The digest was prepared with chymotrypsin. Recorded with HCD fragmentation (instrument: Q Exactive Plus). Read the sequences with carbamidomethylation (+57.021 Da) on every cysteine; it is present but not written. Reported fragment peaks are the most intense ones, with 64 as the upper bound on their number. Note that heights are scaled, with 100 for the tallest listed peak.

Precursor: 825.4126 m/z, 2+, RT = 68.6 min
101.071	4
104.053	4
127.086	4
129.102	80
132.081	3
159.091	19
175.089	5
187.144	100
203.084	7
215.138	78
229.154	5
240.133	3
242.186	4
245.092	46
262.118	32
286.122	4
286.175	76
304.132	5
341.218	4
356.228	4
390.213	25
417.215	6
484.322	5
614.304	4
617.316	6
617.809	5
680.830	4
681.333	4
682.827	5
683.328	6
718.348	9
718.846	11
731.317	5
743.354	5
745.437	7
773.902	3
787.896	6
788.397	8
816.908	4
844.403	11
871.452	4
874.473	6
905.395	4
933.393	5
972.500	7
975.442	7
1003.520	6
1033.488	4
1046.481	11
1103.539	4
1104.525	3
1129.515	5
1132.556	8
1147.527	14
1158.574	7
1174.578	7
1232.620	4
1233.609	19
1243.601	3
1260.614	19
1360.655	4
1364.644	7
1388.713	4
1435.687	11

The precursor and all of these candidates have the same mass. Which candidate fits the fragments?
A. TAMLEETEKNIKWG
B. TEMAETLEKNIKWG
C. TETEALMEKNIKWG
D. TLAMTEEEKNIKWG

The answer is D.

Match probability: 0.99
Peak annotations:
a2 187.14
b2 215.14
b3 286.18
y2 262.12
y3 390.21
b11 1260.61
y10 1233.61
immonium W 159.09
b10 1147.53
y12^2+ M+1 718.85
y12 1435.69
y12^2+ 718.35
y9 1132.56
b13^2+ M+1 788.40
y11 1364.64
int. AM 203.08
y6 745.44
y8 1003.52
b13^2+ 787.90
y11^2+ M+1 683.33
b4 417.22
y10^2+ 617.32
y7 874.47
int. AM-CO 175.09
y11^2+ 682.83
int. KNIK 484.32
int. AMT 304.13
b10-H2O 1129.52
int. IK 242.19
b9 1033.49
b12 1388.71
p-NH3^2+ 816.91
int. KNI 356.23
int. AMT-H2O 286.12
b8 905.40
immonium M 104.05
a11 1232.62